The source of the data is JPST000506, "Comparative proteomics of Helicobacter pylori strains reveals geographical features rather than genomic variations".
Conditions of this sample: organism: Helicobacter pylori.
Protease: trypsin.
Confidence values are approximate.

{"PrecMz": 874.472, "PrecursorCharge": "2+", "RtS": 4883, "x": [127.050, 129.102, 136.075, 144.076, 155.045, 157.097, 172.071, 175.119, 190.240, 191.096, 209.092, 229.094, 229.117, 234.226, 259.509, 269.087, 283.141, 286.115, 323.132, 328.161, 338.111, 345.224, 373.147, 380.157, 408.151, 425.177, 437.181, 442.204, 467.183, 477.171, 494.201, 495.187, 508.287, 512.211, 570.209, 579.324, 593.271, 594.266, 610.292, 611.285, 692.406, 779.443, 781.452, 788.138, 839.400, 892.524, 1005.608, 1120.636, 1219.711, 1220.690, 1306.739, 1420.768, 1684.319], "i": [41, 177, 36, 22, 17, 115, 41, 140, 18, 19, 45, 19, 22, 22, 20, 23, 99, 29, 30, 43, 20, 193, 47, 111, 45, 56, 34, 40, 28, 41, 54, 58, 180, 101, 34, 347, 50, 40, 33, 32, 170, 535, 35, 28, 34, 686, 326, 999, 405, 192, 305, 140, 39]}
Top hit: GVGNNSVDILSIAYGLR, probability 0.99
Mods: none; Formula: C76H126N22O25; Theoretical neutral mass: 1746.9264 Da; Matched intensity: 81%; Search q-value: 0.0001
Assignments:
129.102 a2
136.075 imm. Y
144.076 internal-GN-CO
157.097 b2
172.071 internal-GN
175.119 y1
229.094 internal-NN
229.117 internal-DI
286.115 internal-GNN
328.161 b4
345.224 y3
373.147 internal-GNNS
425.177 b5-NH3
442.204 b5
508.287 y4
512.211 b6-NH3
579.324 y5
610.292 b7-H2O
692.406 y6
779.443 y7
892.524 y8
1005.608 y9
1120.636 y10
1219.711 y11
1306.739 y12
1420.768 y13